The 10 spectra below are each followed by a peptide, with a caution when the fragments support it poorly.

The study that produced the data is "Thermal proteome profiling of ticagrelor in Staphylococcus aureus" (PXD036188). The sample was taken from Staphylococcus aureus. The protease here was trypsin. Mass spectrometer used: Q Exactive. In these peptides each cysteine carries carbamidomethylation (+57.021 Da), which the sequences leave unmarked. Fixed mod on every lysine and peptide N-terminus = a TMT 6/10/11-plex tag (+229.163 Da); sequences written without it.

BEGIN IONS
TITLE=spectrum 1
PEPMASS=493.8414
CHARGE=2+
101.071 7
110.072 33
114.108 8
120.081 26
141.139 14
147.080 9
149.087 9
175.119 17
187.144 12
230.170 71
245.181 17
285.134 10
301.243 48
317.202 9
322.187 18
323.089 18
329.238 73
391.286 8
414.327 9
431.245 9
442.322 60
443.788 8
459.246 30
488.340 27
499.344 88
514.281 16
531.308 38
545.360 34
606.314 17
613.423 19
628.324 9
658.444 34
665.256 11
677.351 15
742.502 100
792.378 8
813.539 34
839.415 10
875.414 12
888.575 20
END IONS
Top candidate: unidentified

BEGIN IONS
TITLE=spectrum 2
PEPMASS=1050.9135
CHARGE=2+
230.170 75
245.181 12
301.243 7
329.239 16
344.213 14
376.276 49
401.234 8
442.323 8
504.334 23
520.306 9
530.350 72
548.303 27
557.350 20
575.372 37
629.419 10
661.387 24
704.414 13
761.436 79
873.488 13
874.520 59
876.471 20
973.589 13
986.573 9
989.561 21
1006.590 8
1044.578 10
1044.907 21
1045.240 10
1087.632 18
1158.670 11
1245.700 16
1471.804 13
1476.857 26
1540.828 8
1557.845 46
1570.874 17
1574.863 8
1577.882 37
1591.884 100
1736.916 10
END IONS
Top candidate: unknown

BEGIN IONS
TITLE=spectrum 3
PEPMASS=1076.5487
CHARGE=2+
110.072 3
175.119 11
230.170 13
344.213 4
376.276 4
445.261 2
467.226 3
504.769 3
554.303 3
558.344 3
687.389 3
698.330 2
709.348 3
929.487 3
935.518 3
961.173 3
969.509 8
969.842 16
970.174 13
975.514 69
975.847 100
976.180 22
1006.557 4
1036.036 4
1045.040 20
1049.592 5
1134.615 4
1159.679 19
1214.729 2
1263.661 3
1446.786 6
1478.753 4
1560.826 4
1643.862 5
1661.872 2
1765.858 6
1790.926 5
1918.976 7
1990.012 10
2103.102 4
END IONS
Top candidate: no confident match

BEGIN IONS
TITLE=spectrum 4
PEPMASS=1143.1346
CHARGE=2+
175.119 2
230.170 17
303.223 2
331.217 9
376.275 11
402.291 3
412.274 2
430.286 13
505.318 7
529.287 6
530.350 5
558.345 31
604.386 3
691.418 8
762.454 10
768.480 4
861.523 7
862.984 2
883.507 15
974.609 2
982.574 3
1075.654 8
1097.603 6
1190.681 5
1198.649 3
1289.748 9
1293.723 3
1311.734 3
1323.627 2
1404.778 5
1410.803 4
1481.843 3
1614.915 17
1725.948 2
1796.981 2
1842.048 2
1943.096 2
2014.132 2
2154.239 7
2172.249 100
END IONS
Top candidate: not identified

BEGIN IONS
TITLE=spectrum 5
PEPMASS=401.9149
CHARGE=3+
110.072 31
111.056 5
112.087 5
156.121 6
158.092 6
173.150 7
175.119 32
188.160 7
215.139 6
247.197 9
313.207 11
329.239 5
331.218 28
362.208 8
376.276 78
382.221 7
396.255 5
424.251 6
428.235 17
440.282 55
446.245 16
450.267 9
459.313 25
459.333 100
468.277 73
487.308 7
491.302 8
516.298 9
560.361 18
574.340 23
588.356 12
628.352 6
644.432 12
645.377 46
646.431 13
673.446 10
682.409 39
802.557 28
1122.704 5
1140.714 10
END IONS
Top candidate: no peptide assigned

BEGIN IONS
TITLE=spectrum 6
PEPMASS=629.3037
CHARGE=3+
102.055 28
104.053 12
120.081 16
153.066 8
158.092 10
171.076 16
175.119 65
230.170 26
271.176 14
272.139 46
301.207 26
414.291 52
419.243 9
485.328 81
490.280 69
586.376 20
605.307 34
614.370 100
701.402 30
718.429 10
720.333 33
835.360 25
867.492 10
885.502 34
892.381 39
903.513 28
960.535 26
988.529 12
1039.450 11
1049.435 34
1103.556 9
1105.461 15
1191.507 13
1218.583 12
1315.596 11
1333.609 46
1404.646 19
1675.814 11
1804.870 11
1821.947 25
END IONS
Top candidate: none found

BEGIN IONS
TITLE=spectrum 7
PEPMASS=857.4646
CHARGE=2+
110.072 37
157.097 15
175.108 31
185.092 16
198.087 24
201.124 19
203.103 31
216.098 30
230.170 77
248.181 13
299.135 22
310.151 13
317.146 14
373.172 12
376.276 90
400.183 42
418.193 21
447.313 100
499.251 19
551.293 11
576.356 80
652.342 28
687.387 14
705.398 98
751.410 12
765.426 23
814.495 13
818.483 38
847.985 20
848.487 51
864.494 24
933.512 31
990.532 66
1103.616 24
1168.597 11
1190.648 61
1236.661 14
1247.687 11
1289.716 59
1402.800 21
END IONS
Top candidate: no reliable match

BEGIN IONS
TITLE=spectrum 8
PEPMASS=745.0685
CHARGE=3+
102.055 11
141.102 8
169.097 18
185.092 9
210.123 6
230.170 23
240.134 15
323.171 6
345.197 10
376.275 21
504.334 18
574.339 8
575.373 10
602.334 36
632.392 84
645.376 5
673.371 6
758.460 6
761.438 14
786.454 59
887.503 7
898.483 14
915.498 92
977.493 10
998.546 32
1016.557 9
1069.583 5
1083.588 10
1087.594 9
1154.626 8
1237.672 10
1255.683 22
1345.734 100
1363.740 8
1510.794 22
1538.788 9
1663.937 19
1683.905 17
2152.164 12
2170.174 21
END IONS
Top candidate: none found

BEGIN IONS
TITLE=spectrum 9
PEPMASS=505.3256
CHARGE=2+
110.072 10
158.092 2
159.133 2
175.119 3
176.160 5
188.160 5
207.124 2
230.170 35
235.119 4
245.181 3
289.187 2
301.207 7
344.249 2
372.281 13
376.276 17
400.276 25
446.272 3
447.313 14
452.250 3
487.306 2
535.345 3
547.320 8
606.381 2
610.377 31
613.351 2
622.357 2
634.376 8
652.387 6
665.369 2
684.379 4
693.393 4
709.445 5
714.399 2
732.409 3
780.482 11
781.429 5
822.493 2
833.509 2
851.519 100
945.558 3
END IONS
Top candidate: unknown

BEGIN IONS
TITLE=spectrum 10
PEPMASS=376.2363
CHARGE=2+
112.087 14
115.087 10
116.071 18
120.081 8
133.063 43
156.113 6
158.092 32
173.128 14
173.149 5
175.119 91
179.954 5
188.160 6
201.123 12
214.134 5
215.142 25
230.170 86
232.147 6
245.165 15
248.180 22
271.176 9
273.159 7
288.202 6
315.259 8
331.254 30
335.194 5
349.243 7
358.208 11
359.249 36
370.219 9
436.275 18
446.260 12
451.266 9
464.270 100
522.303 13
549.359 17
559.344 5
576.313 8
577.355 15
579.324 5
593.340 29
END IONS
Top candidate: none found